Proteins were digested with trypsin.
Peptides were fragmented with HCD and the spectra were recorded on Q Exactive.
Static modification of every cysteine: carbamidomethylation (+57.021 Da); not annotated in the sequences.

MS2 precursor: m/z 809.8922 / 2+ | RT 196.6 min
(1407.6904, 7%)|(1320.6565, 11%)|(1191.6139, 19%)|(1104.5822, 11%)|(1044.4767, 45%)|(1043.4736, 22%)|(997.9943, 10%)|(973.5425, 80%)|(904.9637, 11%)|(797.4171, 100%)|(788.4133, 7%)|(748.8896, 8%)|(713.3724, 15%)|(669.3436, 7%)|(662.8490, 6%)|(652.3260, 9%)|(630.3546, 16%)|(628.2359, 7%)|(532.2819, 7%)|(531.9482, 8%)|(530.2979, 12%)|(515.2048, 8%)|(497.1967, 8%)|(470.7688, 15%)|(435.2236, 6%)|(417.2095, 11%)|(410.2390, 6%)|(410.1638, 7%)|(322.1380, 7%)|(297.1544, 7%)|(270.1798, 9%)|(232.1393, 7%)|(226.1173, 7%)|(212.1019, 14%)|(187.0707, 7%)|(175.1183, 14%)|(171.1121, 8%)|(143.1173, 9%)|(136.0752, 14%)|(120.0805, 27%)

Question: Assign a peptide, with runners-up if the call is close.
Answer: NPSESMPFVGEVLGR - very high

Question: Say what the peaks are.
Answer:
* 120.0805 = Imm-F
* 175.1183 = y1
* 212.1019 = b2
* 232.1393 = y2
* 270.1798 = internal VLG
* 410.1638 = b4-H2O
* 497.1967 = b5-H2O
* 515.2048 = b5
* 628.2359 = b6-H2O
* 630.3546 = y6
* 973.5425 = y9
* 1104.5822 = y10
* 1191.6139 = y11
* 1320.6565 = y12
* 1407.6904 = y13

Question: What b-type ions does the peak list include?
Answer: b2 and b5.